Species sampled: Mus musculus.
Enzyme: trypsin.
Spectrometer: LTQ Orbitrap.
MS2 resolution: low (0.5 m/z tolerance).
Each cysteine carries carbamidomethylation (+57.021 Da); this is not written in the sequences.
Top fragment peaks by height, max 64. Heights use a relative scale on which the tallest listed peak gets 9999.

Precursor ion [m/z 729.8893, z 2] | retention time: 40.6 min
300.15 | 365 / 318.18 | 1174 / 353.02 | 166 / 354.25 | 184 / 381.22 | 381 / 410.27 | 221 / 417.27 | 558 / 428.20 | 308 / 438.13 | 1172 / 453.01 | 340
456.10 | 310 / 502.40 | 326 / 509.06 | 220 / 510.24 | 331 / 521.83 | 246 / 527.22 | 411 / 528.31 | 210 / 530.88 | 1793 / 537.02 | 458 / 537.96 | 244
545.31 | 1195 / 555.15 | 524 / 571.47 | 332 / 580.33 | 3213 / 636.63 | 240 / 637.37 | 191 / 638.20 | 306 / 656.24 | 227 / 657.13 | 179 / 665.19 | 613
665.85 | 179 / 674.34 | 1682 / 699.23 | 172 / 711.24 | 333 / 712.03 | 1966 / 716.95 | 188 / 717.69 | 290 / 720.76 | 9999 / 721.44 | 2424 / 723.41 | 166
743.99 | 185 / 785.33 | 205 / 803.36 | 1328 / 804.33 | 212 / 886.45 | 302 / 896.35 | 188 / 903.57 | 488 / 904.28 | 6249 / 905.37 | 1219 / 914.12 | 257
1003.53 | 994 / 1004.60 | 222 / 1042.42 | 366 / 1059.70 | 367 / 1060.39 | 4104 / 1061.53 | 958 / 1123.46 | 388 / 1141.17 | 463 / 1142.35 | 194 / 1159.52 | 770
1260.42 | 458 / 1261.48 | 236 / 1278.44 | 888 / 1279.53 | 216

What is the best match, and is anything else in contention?
EGIVGVTEEQVHR[Label:13C(6)] [0.99]

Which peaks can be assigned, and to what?
y2 = 318.18, b4-18 = 381.22, y3 = 417.27, a5 = 428.20, b5-18 = 438.13, b5 = 456.10, y8(2+) = 502.40, y9(2+) = 530.88, y4 = 545.31, b6 = 555.15, y10(2+) = 580.33, b7-18 = 638.20, y5 = 674.34, p-18(2+) = 720.76, y6 = 803.36, y6 iso1 = 804.33, b9-18 = 896.35, y7 = 904.28, y7 iso1 = 905.37, y8 = 1003.53, y8 iso1 = 1004.60, y9 = 1060.39, y9 iso1 = 1061.53, b11-18 = 1123.46, y10 = 1159.52, b12-18 = 1260.42, b12 = 1278.44, b12 iso1 = 1279.53